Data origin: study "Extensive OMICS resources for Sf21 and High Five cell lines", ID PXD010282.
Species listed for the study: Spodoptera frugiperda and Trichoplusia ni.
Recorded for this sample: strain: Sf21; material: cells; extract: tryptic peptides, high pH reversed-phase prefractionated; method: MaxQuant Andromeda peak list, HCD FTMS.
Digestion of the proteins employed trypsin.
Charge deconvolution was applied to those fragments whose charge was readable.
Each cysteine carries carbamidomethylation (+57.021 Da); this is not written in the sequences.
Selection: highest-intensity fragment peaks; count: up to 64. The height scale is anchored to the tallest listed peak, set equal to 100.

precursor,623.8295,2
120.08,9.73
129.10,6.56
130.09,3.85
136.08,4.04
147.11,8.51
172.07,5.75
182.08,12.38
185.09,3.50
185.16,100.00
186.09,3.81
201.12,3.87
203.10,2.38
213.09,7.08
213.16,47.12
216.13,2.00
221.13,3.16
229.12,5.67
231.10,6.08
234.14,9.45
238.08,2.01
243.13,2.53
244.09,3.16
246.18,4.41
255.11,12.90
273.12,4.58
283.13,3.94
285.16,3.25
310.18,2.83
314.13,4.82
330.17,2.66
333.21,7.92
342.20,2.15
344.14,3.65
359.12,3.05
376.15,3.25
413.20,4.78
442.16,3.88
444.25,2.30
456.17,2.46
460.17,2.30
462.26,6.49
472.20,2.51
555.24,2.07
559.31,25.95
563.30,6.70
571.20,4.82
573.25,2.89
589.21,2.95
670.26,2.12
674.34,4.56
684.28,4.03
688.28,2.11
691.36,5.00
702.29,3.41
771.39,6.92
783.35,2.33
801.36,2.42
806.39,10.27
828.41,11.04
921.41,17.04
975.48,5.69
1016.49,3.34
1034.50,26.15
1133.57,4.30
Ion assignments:
147.11 y1 +K
234.14 y2 +S
333.21 y3 +V
462.26 y4 +E
563.30 y5 +T
691.36 y6 +Q
806.39 y7 +D
921.41 y8 +D
1034.50 y9 +L
1133.57 y10 +V
213.16 b2 +IV
129.10 y1-H2O
130.09 y1-NH3
216.13 y2-H2O
444.25 y4-H2O
674.34 y6-NH3
1016.49 y9-H2O
185.16 a2
201.12 internal-LD-CO
203.10 internal-TE-CO
213.09 internal-TE-H2O
229.12 internal-LD
231.10 internal-TE
244.09 internal-DQ
330.17 internal-TEV
359.12 internal-DDQ
460.17 internal-DDQT
472.20 internal-LDDQ
Possible identities: {"IVLDDQTEVSK": "confident"}
Explained intensity: 63%; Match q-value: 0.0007; From protein: RWD domain-containing protein 4 (LOC118267143, A0A2H1VUK2); Protein positions: 127-137; Organism: Spodoptera frugiperda; Measured neutral mass: 1245.644 Da